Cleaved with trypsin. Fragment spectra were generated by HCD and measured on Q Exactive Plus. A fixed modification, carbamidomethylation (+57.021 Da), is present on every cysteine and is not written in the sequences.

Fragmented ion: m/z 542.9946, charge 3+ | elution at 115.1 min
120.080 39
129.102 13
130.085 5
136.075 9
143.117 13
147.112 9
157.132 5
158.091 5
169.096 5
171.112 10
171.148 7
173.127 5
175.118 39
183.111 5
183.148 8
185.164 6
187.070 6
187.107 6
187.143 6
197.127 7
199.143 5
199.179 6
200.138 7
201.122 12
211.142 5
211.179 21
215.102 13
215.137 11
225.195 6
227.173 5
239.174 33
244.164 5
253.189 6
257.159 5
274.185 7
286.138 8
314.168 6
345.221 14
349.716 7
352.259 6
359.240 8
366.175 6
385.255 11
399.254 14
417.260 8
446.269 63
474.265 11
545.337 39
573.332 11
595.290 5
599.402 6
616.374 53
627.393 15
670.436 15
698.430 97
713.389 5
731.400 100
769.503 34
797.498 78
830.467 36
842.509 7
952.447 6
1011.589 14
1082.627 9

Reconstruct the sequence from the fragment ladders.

At charge 3+, a precursor m/z of 542.9946 gives a neutral mass of 1625.962 Da.

y ions read from the C-terminal end; the starting point is water plus a proton (19.018):
y1 175.118: +156.100 = R
y2 274.185: +99.067 = V
y3 345.221: +71.036 = A
y4 446.269: +101.048 = T
y5 545.337: +99.068 = V
y6 616.374: +71.037 = A
y7 731.400: +115.026 = D
y8 830.467: +99.067 = V
Delta mass, final y ion to intact peptide (MH+): 796.50 = unidentified residues

From a start of one proton (1.007), the b ions read from the N-terminal end:
b(n) 417.260: +416.253 = unidentified residues
b(n) 627.393: +210.133 = a gap that fits L/I + P (order open)
b(n) 698.430: +71.037 = A
b(n) 797.498: +99.068 = V
b(n) 1011.589: +214.091 = a gap that fits D + V (order open)
b(n) 1082.627: +71.038 = A

Putting the steps together: [416.253][210.133]AVVDAVTAVR. This is not a full sequence.

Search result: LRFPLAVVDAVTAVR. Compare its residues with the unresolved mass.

LRF accounts for the 416.253 gap (calc. 416.254).
PL accounts for the 210.133 gap (calc. 210.137).
Whole peptide: calculated 1625.962 Da, measured 1625.962.

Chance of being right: 0.99
Peak labels: y7 731.400, b6 698.430, b7 797.498, y4 446.269, y6 616.374, y1 175.118, y5 545.337, Imm-F 120.080, y8 830.467, a7 769.503, a6 670.436, b5 627.393, y3 345.221, b9 1011.589, b7²⁺ 399.254, VD internal 215.102, AV-CO internal 143.117, VT internal 201.122, AV internal 171.112, b10 1082.627, VDA internal 286.138, PL-CO internal 183.148, b3 417.260, b6²⁺ 349.716, VV-CO internal 171.148, y2 274.185, a5 599.402, VD-CO internal 187.107, VVD internal 314.168, DA internal 187.070, y1-NH3 158.091, VT-H2O internal 183.111, VT-CO internal 173.127, PL internal 211.142, VV internal 199.143, y2-NH3 257.159, y7-H2O 713.389